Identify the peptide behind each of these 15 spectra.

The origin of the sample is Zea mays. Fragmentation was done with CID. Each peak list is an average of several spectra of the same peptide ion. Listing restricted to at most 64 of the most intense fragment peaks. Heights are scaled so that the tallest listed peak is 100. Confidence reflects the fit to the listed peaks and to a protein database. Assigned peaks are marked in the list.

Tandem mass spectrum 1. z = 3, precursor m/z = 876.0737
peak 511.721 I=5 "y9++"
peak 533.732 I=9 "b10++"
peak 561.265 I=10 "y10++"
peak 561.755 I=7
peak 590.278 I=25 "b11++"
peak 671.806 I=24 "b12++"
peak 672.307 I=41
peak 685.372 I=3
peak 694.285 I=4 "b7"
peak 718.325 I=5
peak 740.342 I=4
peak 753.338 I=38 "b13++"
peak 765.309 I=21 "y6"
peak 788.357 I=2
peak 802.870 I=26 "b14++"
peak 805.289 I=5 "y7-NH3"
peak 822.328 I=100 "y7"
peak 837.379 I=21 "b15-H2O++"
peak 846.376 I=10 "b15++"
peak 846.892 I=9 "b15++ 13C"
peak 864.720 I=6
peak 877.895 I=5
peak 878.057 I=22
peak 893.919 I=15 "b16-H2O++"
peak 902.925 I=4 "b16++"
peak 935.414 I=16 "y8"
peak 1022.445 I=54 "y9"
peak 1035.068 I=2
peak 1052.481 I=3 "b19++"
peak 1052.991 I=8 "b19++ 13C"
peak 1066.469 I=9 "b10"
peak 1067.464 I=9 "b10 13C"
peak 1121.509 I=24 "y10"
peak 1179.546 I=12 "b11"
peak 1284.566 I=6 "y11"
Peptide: AAMGHPEPFQLYYVSIGNQEC(+57.02)SK (good, 90%)
PTMs: carbamidomethylation on C21; Monoisotopic mass: 2625.1992 Da; Residues whose order the peaks leave open: A1-E7, P8-Q10, N18-Q19, E20-K23

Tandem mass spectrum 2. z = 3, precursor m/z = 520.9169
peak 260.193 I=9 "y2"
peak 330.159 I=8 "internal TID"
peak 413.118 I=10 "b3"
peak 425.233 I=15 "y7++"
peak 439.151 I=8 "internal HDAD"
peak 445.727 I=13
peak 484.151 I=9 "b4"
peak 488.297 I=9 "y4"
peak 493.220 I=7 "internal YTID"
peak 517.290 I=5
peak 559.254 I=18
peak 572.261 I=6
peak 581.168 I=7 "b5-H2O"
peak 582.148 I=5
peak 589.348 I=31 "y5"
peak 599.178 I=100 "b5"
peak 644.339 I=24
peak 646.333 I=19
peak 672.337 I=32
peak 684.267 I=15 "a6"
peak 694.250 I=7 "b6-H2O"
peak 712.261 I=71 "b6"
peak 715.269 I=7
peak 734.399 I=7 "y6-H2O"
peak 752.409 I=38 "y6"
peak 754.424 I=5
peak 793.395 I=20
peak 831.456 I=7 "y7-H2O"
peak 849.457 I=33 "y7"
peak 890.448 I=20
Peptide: C(+57.02)HDADLPYTIDLK (firm, 99%)
PTMs: carbamidomethylation on C1; Monoisotopic mass: 1559.7290 Da; Residues whose order the peaks leave open: C1-D3, I10-D11, L12-K13

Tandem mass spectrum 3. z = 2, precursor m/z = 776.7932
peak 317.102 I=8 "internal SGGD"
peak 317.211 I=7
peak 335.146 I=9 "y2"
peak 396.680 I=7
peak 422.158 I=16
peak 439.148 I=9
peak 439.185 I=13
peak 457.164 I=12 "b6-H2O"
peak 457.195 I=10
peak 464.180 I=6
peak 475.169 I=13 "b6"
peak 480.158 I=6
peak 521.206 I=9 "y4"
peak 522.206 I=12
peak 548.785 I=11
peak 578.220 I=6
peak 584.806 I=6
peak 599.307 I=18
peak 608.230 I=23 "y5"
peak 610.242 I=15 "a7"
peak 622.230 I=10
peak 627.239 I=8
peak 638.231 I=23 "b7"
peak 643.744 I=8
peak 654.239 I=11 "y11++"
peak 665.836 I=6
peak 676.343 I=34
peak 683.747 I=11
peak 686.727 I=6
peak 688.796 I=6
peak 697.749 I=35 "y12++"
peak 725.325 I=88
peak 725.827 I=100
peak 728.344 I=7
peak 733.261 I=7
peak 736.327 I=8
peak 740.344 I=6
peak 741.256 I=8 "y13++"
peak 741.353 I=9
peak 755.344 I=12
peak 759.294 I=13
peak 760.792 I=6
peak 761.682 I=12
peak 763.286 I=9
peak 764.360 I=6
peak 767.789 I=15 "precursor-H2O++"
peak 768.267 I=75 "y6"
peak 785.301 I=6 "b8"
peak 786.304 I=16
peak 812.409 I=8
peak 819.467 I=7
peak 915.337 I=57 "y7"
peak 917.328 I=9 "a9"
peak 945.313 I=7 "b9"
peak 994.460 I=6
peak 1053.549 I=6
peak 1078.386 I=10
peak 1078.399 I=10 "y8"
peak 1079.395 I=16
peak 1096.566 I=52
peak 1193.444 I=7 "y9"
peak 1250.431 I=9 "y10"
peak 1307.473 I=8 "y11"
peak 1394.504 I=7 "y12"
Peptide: ASSGGDYFC(+57.02)SDAC(+57.02)R (firm, 99%)
PTMs: carbamidomethylation on C9 and carbamidomethylation on C13; Monoisotopic mass: 1551.5718 Da; Residues whose order the peaks leave open: D11-A12, C13-R14

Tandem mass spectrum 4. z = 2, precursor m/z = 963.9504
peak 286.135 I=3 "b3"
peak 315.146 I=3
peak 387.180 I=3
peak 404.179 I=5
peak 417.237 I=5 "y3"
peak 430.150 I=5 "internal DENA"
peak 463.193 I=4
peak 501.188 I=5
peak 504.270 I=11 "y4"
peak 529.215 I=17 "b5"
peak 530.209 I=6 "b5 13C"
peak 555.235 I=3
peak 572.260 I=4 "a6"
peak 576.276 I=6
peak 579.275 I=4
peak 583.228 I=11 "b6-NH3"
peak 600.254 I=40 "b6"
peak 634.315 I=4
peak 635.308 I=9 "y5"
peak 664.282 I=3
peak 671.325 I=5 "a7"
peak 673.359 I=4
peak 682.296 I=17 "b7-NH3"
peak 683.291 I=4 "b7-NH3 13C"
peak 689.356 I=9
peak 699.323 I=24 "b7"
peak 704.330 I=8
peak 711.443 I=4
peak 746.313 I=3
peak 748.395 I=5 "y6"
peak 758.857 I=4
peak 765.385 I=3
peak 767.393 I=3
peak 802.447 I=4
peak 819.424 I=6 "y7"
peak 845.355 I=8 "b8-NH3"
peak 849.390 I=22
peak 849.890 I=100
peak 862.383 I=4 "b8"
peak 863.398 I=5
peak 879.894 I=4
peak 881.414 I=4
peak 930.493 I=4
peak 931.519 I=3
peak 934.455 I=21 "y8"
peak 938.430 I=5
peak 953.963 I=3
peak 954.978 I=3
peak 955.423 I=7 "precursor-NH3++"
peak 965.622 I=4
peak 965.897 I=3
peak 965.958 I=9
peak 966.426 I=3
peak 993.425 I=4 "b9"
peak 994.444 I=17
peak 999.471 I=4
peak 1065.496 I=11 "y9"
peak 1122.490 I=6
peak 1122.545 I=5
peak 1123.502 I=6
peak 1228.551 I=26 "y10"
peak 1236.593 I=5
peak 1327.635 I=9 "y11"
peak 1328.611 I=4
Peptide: AVDENAVYMDALMSELR (firm, 99%)
PTMs: none; Monoisotopic mass: 1925.8863 Da; Residues whose order the peaks leave open: A1-D3, E4-N5, E15-R17

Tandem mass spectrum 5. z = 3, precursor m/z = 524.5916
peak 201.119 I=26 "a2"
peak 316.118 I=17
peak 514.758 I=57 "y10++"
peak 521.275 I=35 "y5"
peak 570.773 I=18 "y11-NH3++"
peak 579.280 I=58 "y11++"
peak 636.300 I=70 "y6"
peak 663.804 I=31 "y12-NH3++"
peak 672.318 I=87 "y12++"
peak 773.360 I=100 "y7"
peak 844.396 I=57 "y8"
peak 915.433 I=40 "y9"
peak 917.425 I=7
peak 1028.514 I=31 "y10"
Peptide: DIWELAAHDAAFGR (firm, 99%)
PTMs: none; Monoisotopic mass: 1570.7528 Da; Residues whose order the peaks leave open: D1-I2, A10-R14

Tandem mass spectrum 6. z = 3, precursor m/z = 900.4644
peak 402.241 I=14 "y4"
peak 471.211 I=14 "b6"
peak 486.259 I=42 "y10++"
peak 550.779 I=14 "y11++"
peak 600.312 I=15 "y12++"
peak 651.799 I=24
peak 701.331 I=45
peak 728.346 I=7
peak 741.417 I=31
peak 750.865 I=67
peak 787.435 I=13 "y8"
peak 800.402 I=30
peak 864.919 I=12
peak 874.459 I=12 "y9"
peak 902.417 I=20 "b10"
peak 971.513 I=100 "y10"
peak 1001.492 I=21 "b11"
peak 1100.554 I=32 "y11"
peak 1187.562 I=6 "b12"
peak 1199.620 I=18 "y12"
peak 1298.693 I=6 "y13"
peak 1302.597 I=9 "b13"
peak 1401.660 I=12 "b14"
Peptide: AAGDGVFNAVVWDVVVEPSSQGLGLGR (good, 90%)
PTMs: none; Monoisotopic mass: 2698.3715 Da; Residues whose order the peaks leave open: A1-V6, F7-V10, S20-L23, G24-R27

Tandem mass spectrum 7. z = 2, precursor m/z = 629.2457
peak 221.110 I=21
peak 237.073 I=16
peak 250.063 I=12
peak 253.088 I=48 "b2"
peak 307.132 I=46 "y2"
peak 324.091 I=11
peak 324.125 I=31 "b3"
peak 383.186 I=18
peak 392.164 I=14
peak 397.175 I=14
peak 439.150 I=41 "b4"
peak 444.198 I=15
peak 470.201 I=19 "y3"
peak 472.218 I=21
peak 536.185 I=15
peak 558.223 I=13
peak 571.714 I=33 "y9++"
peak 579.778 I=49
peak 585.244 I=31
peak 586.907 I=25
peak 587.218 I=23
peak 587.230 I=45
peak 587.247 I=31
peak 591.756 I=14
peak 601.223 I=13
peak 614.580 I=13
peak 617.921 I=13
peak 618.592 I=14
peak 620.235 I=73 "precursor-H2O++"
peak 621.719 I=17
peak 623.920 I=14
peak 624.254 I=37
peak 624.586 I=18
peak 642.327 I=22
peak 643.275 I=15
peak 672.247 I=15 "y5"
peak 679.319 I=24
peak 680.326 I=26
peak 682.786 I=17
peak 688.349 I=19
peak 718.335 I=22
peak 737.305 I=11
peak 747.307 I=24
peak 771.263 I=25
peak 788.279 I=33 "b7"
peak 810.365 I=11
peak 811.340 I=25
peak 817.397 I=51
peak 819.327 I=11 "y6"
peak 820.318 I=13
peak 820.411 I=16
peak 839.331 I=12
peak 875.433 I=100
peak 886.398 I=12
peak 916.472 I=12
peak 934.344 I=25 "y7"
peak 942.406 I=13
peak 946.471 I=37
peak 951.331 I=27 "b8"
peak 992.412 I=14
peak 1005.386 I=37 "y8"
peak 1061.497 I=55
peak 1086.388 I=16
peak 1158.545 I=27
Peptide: DHADFSDYC(+57.02)K (firm, 99%)
PTMs: carbamidomethylation on C9; Monoisotopic mass: 1256.4768 Da; Residues whose order the peaks leave open: S6-D7, C9-K10

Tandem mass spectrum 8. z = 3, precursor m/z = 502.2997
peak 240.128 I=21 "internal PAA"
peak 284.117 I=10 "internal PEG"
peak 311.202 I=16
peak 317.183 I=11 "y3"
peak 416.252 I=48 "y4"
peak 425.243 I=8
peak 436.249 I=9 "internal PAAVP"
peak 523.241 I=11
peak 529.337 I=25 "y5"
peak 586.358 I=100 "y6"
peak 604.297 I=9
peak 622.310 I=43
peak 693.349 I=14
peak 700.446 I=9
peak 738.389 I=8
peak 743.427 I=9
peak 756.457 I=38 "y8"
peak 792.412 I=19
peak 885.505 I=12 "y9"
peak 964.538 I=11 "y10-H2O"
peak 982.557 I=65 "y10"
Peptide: AIPAAVPEGLGLVAAR (good, 90%)
PTMs: none; Monoisotopic mass: 1503.8773 Da; Residues whose order the peaks leave open: A1-V6, G9-L10, A14-R16

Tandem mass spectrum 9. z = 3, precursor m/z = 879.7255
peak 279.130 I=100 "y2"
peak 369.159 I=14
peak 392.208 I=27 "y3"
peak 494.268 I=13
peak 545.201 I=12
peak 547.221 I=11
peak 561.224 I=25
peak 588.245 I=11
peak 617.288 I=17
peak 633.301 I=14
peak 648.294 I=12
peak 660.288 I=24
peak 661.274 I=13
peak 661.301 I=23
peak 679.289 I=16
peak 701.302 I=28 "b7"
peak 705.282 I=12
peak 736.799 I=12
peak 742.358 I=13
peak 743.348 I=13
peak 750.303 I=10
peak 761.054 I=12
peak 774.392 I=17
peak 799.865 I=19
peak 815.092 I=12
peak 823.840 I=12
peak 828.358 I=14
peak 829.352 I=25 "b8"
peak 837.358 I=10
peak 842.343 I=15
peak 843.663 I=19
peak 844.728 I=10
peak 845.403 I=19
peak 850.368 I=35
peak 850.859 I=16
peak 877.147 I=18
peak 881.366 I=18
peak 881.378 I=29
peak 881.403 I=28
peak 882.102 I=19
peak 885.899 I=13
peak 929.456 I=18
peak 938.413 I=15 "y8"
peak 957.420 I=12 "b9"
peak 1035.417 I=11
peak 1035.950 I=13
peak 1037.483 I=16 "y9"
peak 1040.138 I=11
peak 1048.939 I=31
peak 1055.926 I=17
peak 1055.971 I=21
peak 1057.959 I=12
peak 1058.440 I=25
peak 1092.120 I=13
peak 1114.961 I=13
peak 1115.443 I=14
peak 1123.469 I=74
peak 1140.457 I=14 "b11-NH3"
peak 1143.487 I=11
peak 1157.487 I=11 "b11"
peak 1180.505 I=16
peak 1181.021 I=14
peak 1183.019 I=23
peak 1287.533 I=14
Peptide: ASEGEVQQQEAEADQVVDSNMLPY (good, 90%)
PTMs: none; Monoisotopic mass: 2636.1548 Da; Residues whose order the peaks leave open: A1-Q7, E10-A11, E12-Q15, V17-M21, P23-Y24

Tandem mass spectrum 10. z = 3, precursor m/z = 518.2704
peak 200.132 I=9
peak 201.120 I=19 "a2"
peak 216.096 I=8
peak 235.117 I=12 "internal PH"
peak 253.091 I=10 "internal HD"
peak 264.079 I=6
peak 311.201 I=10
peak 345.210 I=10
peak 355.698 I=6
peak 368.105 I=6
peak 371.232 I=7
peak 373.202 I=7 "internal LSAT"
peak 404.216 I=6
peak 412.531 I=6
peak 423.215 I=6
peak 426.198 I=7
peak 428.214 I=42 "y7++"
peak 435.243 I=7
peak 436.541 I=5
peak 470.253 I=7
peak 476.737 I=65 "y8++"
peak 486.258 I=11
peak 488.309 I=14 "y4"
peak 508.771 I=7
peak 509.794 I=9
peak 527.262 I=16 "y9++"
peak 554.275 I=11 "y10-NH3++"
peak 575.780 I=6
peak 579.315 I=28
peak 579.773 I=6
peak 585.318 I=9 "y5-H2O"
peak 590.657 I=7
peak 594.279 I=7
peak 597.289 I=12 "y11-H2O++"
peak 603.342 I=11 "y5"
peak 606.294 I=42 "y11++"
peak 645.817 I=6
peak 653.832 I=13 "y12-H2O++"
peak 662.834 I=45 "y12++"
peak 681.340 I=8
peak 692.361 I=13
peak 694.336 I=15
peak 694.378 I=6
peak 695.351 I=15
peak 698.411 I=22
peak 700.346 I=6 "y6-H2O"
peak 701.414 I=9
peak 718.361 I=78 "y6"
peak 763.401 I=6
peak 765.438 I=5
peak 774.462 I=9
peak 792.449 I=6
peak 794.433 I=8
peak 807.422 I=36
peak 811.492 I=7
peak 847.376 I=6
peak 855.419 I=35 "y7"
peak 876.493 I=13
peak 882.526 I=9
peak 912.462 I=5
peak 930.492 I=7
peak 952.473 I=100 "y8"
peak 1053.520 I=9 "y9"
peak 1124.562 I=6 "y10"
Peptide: DLLSATPHDDLLSR (firm, 99%)
PTMs: none; Monoisotopic mass: 1551.7893 Da; Residues whose order the peaks leave open: D1-L2, L11-R14

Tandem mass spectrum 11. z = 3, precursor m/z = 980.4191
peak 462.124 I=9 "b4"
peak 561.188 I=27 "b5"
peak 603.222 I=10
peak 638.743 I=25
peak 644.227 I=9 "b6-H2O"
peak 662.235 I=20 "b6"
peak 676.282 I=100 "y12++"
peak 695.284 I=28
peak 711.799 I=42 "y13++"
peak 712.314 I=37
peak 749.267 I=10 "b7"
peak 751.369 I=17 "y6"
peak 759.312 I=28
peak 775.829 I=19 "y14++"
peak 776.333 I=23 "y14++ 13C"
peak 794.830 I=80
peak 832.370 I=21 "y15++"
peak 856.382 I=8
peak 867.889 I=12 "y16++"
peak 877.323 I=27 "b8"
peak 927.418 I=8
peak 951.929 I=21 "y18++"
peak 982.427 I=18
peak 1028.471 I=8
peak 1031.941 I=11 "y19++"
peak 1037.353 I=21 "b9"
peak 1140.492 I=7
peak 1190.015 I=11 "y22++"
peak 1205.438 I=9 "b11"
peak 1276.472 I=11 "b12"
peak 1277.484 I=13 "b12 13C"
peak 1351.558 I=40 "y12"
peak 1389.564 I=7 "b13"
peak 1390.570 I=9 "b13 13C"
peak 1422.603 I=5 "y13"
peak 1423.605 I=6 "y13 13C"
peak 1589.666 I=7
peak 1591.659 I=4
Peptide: C(+57.02)DADVTSQC(+57.02)PAALQAPGGC(+57.02)DNPC(+57.02)TVFK (firm, 99%)
PTMs: carbamidomethylation on C1, carbamidomethylation on C9, carbamidomethylation on C19 and carbamidomethylation on C23; Monoisotopic mass: 2938.2354 Da; Residues whose order the peaks leave open: C1-D4, P10-A11, P16-N21, P22-K27

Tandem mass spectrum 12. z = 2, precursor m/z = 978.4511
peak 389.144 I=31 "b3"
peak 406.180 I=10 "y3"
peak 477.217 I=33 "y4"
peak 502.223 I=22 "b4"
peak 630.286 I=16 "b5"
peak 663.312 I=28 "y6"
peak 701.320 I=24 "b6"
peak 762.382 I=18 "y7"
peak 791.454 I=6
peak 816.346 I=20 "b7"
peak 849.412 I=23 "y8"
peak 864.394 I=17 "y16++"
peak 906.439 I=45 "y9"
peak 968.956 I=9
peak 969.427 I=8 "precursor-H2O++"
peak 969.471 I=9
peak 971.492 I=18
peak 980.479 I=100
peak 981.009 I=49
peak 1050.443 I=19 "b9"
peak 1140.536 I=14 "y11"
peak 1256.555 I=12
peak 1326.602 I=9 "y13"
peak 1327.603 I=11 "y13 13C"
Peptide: DLC(+57.02)LQADYAGSVSVAAC(+57.02)R (firm, 99%)
PTMs: carbamidomethylation on C3 and carbamidomethylation on C17; Monoisotopic mass: 1954.8877 Da; Residues whose order the peaks leave open: D1-L2, Y8-A9, S13-V14, A16-R18

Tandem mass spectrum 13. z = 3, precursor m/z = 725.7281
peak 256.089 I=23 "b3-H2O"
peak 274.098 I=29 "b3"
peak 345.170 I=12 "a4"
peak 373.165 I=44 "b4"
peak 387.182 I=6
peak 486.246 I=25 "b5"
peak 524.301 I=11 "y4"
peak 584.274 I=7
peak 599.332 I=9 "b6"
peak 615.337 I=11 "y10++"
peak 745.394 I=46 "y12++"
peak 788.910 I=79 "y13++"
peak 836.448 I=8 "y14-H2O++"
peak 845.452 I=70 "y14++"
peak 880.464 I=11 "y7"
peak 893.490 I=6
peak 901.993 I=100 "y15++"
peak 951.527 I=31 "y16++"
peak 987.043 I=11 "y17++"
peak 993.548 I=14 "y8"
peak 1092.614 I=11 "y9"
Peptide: DSAVLLSPYHVLEQVTYIK (firm, 99%)
PTMs: none; Monoisotopic mass: 2174.1623 Da; Residues whose order the peaks leave open: D1-S2, P8-Y9, E13-V15, T16-K19

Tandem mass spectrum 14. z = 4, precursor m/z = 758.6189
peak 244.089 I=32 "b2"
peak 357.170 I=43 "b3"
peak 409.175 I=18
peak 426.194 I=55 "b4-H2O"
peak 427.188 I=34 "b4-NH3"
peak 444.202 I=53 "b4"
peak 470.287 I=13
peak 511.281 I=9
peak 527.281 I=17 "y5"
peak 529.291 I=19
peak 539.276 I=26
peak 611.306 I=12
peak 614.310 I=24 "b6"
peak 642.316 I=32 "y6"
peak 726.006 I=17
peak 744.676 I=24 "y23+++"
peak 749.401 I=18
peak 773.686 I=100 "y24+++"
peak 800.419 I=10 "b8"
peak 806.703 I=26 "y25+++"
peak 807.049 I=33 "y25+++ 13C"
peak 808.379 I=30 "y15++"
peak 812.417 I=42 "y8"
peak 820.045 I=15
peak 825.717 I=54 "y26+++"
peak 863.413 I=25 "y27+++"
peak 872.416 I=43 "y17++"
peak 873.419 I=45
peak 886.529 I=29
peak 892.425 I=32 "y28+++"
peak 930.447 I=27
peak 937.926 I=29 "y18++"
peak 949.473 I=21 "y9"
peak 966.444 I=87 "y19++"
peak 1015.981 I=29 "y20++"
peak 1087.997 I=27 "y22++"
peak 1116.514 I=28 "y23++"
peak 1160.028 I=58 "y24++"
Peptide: DQLSLGVSGGSVGMGASHEAEIHGIDVSGHK (firm, 99%)
PTMs: none; Monoisotopic mass: 3030.4465 Da; Residues whose order the peaks leave open: D1-Q2, G10-S11, G15-A16, S17-I22, G24-I25, V27-K31

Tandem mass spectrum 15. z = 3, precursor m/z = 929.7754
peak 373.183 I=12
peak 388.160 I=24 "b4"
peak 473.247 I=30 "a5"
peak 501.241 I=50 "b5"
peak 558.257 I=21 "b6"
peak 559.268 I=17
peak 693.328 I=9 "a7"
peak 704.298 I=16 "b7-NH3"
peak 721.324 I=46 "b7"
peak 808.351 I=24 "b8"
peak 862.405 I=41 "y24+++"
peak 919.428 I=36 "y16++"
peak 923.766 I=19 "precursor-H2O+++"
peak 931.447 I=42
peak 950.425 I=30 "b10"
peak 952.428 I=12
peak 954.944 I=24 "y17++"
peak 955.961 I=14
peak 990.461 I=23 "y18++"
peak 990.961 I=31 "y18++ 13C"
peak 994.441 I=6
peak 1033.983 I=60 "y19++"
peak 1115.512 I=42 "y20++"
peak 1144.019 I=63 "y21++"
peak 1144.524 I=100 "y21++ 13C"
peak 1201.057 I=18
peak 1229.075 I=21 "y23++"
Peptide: AMQGLGYSAAPAFSILDTC(+57.02)YDLTGHK (good, 90%)
PTMs: carbamidomethylation on C19; Monoisotopic mass: 2786.3044 Da; Residues whose order the peaks leave open: A1-M2, P11-K26